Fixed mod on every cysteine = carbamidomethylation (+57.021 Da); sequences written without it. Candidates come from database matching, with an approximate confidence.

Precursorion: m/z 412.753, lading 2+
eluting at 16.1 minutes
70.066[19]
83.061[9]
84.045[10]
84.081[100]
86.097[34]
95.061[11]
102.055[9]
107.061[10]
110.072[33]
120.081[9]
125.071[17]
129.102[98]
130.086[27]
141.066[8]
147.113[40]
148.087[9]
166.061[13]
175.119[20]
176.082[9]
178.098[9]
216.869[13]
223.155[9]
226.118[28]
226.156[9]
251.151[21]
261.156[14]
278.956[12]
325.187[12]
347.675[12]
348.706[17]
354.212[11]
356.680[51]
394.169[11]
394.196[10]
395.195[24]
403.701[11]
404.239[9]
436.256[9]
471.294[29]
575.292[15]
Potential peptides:
  KPQPLNK 0.98
Modified residues: none
Formula: C37H65N11O10
Share of listed intensity explained: 53%
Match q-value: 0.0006
Protein match: Cholinesterase (Bche, Q03311)
Measured neutral mass: 823.491 Da
Residues whose order the peaks leave open: P4-L5
Peak labels: [(70.066, "P immonium"), (84.045, "Q-17 immonium"), (84.081, "K-17 immonium"), (86.097, "L/I immonium"), (129.102, "y1-18"), (130.086, "y1-17"), (147.113, "y1"), (226.156, "b2"), (261.156, "y2"), (325.187, "internal PLN"), (348.706, "y6(2+)"), (354.212, "b3"), (404.239, "p-17(2+)"), (436.256, "internal PQPL"), (471.294, "y4")]

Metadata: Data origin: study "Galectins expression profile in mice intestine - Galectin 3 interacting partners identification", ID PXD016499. organism=Mus musculus. Sample details: strain: C57BL/6; material: jejunum enterocytes. Enzyme: trypsin. Tandem mass spectra were obtained by HCD.